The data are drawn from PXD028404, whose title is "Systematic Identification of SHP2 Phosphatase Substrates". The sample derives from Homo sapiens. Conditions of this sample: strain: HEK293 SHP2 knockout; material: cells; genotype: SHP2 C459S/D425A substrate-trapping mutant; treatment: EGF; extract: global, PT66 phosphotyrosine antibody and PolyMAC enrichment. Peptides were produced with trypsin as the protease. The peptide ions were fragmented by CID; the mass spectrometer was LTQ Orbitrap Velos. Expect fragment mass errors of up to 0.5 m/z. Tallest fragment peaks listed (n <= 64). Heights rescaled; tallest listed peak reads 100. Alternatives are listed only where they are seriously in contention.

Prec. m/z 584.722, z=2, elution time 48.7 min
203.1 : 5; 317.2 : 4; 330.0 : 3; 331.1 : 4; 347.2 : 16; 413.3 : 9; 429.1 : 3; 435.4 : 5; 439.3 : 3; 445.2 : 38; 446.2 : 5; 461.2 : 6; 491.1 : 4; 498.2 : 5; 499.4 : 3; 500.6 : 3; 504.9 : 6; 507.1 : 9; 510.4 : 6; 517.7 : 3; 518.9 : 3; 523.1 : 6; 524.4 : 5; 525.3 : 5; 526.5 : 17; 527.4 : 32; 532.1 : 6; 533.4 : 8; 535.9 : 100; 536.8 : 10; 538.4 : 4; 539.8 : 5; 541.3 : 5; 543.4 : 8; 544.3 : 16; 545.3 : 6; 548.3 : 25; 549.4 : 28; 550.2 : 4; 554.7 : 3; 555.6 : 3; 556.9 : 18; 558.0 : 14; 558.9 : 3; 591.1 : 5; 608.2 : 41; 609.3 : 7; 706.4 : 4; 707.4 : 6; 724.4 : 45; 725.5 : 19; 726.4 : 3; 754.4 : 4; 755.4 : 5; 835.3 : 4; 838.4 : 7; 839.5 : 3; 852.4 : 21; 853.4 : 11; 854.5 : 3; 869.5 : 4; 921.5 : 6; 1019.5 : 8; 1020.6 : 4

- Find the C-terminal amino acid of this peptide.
  Methionine [M].

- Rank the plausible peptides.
  TTNPFYNT[Phospho]M
Chance of being right: 99%

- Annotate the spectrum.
  535.9 = precursor-H3PO4 2+; 724.4 = b6; 608.2 = y4; 445.2 = y3; 852.4 = y6; 725.5 = b6 isotope; 544.3 = b5-NH3; 347.2 = y3-H3PO4; 853.4 = y6 isotope; 1019.5 = b8; 533.4 = a5; 609.3 = y4 isotope; 838.4 = b7; 707.4 = b6-NH3; 921.5 = b8-H3PO4; 545.3 = b5-NH3 isotope; 755.4 = y5; 446.2 = y3 isotope; 203.1 = b2; 317.2 = b3; 754.4 = y6-H3PO4; 706.4 = b6-H2O; 835.3 = y6-NH3; 331.1 = y2; 1020.6 = b8 isotope; 839.5 = b7 isotope

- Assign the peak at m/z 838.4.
  Assignment for m/z 838.4: b7, i.e. the first 7 residues (TTNPFYN), charge 1+.

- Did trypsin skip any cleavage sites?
  No.

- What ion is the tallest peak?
  m/z 535.9 is identified as precursor-H3PO4 2+, representing the whole peptide after loss of phosphoric acid.

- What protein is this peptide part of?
  Protein phosphatase Slingshot homolog 2 (SSH2, Q76I76), residues 1415 to 1423.